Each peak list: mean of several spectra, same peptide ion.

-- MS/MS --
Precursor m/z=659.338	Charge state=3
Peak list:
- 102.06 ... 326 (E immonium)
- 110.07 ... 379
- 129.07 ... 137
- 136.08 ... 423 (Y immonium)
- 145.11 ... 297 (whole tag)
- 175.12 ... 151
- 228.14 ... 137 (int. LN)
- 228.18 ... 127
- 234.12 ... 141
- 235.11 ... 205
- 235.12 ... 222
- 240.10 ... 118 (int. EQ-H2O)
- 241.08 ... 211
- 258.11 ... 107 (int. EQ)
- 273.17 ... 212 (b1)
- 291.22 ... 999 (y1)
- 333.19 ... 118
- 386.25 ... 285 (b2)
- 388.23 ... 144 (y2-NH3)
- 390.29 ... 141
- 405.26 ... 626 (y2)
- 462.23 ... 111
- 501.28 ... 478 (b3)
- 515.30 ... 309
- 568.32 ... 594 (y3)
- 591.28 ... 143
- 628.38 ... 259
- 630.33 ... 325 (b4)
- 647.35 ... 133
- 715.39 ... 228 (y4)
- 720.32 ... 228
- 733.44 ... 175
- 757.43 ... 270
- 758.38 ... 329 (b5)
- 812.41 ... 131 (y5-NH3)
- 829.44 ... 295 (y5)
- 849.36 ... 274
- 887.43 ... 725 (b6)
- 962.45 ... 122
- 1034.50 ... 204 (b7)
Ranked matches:
* [iTRAQ4plex]-QIDEQEFLNFYNK[iTRAQ4plex], 99%
Modifications: an iTRAQ 4-plex tag on the N-terminus and an iTRAQ 4-plex tag on K13
Molecular formula: C85[13C]6H134N20[15N]2O27
Calculated mass: 1974.9931 Da
Share of listed intensity explained: 64%
Bonds covered: 12 of 12
Order not shown by the fragments: none

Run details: The sample originates from Plasmodium falciparum. These are HCD spectra.